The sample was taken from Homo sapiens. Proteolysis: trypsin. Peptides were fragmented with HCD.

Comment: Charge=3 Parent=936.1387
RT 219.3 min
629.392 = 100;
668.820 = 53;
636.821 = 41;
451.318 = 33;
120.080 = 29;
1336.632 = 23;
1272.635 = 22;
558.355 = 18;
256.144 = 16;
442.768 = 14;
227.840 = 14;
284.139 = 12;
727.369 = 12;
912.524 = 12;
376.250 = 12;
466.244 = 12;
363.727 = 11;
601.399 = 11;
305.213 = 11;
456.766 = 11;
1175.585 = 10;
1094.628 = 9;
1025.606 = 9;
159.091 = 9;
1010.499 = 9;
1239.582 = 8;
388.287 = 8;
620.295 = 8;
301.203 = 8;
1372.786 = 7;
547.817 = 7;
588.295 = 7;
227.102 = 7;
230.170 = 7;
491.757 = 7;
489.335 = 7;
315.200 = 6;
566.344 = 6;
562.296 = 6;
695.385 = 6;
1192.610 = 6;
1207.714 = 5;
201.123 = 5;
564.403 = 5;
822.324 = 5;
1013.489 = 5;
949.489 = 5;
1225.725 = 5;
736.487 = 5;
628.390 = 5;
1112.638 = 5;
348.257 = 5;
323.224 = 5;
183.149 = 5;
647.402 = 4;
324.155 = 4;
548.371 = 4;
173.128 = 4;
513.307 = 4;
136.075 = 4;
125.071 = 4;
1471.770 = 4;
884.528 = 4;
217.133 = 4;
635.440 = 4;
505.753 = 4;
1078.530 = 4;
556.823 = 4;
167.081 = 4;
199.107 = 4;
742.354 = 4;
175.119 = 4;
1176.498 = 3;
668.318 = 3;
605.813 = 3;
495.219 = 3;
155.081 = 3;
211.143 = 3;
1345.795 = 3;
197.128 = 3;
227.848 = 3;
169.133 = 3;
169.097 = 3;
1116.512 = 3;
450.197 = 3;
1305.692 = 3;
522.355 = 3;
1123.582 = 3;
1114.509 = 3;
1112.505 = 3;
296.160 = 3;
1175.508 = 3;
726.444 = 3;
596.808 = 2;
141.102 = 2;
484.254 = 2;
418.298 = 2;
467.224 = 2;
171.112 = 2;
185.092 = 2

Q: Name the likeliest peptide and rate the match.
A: (+304.21)-ALS(+79.97)APWLSLFPPEGNM(+15.99)EDK(+304.21)
ID confidence: near certain
Lower-ranked matches: -

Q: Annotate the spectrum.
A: 120.080 Imm-F, 141.102 AP-CO internal, 159.091 Imm-W, 169.097 AP internal, 173.128 LS-CO internal, 199.107 PE-CO internal, 201.123 LS internal, 227.102 PE internal, 256.144 PW-CO internal, 284.139 PW internal, 305.213 whole tag, 324.155 PPE internal, 348.257 a1, 376.250 b1, 451.318 y1, 484.254 PWLS internal, 489.335 b2, 495.219 PPEGN internal, 558.355 b3-H3PO4, 566.344 y2, 588.295 y8-CH4SO²⁺, 620.295 y8²⁺, 629.392 b4-H3PO4, 636.821 y9-CH4SO²⁺, 668.820 y9²⁺, 695.385 y3, 726.444 b5-H3PO4, 727.369 b4, 742.354 y10²⁺, 912.524 b6-H3PO4, 949.489 y6-CH4SO, 1010.499 b6, 1013.489 y6, 1025.606 b7-H3PO4, 1078.530 y7-CH4SO, 1112.638 b8-H3PO4, 1123.582 b7, 1175.585 y8-CH4SO, 1192.610 b8-H2O, 1225.725 b9-H3PO4, 1239.582 y8, 1272.635 y9-CH4SO, 1305.692 b9-H2O, 1336.632 y9, 1372.786 b10-H3PO4

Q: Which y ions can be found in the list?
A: y1, y2, y3, y6, y8, y9 and y10.

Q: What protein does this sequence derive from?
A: Zinc finger protein 263 (ZNF263, O14978), residues 190 to 208.

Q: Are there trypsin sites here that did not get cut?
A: No missed cleavages.

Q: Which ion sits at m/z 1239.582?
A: The ion observed at m/z 1239.582 is y8. It represents the last 8 residues (PEGNMEDK), charge 1+.